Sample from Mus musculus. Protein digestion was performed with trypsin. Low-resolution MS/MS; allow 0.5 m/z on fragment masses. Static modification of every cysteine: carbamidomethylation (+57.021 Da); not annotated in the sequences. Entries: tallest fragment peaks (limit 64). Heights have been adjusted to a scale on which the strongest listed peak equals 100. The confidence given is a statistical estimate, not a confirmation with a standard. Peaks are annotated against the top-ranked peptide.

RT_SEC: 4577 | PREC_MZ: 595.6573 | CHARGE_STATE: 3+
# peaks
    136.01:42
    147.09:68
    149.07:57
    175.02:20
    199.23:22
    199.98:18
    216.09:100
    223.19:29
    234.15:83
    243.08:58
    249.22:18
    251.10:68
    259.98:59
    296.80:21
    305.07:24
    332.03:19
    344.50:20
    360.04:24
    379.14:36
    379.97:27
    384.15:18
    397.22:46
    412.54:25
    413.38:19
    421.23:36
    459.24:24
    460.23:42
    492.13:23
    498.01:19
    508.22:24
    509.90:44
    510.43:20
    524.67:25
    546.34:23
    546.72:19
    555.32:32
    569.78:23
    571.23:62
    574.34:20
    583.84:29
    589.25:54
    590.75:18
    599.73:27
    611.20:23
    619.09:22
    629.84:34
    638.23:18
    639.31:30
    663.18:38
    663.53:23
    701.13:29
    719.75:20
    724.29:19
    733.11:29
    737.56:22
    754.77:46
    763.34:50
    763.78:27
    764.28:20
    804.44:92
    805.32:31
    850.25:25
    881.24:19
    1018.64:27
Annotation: 147.09 y1, 199.23 b3²⁺, 234.15 y2, 259.98 b2, 379.14 b3-H2O, 384.15 b6²⁺, 397.22 b3, 459.24 y8²⁺, 460.23 y4, 492.13 b4-H2O, 509.90 y9²⁺, 589.25 y5, 638.23 y11²⁺, 639.31 b5, 663.18 b11²⁺, 719.75 b12²⁺, 763.34 y13²⁺, 804.44 y7, 805.32 y7 13C, 1018.64 y9
Best match: MQHLEQTLSKELISK
Chance of being right: 99%
Formula: C77H133N21O25S
Calculated monoisotopic mass: 1783.9502 Da
Mass error: -0.1 ppm
Bond coverage: 12 of 14
Residues the ladder does not order: M1-Q2, S9-K10